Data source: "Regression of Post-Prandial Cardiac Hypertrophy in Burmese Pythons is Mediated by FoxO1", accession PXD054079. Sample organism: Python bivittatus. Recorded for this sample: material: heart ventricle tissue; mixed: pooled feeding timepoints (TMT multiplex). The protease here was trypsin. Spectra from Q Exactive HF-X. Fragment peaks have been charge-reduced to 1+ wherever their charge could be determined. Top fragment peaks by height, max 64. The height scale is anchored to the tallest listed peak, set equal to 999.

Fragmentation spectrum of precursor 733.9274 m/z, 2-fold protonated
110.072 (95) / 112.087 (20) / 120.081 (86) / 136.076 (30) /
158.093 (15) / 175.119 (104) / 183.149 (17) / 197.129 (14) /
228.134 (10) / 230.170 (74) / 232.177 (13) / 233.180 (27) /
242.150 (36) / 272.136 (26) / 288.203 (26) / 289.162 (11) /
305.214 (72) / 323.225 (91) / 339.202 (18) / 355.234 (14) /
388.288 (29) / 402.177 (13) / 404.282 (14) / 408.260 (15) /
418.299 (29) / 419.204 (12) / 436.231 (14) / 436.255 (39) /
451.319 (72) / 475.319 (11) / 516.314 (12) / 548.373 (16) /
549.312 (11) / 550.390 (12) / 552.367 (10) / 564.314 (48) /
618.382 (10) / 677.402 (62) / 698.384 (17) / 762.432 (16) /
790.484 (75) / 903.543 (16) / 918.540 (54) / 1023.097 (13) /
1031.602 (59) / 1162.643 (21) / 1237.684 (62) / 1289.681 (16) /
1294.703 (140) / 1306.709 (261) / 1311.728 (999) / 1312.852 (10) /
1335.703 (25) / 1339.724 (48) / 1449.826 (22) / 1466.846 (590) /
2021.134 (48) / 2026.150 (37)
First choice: (tmtpro)-MQLLQLFNR
Match confidence: confident
Chemical formula: C60[13C]7H112N16[15N]2O16S; Monoisotopic mass: 1465.8400 Da; Error: +0.2 ppm; Intensity explained: 34%; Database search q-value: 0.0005; Neutral mass: 1465.840 Da
Peaks accounted for: {"y1 +R": 175.119, "y2 +N": 289.162, "y3 +F": 436.231, "y4 +L": 549.312, "y7 +LLQ": 903.543, "b1 +(tmtpro)-M": 436.255, "b2 +Q": 564.314, "b3 +L": 677.402, "b4 +L": 790.484, "b5 +Q": 918.540, "y1-17": 158.093, "y2-17": 272.136, "y3-17": 419.204, "a1": 408.260, "p": 1466.846, "immonium R-17": 112.087, "immonium F": 120.081, "cleaved tag": 305.214}